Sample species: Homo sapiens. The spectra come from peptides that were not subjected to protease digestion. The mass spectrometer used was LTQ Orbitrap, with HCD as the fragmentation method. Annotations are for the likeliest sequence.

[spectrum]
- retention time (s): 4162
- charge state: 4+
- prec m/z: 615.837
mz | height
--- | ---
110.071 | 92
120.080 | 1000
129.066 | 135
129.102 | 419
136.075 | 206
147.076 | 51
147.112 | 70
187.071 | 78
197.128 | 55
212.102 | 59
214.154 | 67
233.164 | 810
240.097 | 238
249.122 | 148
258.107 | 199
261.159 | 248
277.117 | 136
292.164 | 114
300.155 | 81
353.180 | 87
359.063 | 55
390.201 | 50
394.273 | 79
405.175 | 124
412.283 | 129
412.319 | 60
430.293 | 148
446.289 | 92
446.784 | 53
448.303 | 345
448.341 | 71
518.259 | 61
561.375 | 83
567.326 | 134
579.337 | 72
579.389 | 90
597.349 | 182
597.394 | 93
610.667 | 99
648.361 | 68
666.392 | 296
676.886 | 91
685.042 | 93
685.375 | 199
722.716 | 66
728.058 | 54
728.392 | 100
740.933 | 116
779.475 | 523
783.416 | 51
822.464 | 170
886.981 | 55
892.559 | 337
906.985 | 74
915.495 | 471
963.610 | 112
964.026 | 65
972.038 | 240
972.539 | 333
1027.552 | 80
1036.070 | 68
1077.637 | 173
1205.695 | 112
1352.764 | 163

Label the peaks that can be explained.
ion	m/z
y1 +K	147.112
y4 +RYT	567.326
y5 +V	666.392
y6 +L	779.475
y7 +L	892.559
y7++	446.784
y9 +NA	1077.637
y10 +Q	1205.695
y11 +F	1352.764
y11++	676.886
y12++ +K	740.933
y13++ +Y	822.464
y14++ +E	886.981
y15++ +G	915.495
y15+++	610.667
y16++ +L	972.038
y16+++	648.361
y17++ +Q	1036.070
b2 +LF	261.159
b3 +E	390.201
b4 +Q	518.259
y1-H2O	129.102
y15-NH3++	906.985
y17-NH3++	1027.552
a2	233.164
int(GE)	187.071
int(EQ-H2O)	240.097
int(FE-CO)	249.122
int(EQ)	258.107
int(FE)	277.117
int(YK)	292.164
int(LGE)	300.155
int(FEQ)	405.175
immonium F	120.080
immonium Y	136.075
y16++ isotope	972.539

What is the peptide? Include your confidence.
LFEQLGEYKFQNALLVRYTK
Confidence: 99%

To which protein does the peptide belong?
Albumin (ALB, P02768), residues 418 to 437.

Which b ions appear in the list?
b2, b3 and b4.

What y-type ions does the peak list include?
y1, y4, y5, y6, y7, y9, y10, y11, y12, y13, y14, y15, y16 and y17.